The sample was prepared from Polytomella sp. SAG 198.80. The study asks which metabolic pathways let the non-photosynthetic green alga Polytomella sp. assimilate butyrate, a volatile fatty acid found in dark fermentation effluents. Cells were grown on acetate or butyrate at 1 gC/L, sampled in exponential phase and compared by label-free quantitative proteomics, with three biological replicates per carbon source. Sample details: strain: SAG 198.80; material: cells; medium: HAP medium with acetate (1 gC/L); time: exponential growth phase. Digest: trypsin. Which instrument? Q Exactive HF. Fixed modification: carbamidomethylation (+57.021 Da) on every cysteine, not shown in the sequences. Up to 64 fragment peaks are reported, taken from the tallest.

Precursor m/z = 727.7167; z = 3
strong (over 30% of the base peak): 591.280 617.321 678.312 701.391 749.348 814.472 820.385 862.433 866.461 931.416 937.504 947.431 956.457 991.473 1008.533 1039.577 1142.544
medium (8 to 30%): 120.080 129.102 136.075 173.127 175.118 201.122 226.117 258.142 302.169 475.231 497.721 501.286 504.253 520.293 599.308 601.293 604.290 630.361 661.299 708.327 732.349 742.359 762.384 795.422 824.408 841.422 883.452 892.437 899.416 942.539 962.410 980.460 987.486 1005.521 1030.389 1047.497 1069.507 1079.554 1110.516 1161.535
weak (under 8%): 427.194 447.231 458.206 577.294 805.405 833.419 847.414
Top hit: KIAEENGVDVSPQIAELVNR
How sure: fairly confident
Runners-up: none
Chemical formula: C93H157N27O33
Intensity explained: 27%
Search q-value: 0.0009
Peak identities: 175.118 -> y1 | 520.293 -> y9++ | 630.361 -> y5 | 701.391 -> y6 | 742.359 -> b7 | 814.472 -> y7 | 824.408 -> b8-NH3 | 841.422 -> b8 | 942.539 -> y8 | 956.457 -> b9 | 1039.577 -> y9 | 1142.544 -> b11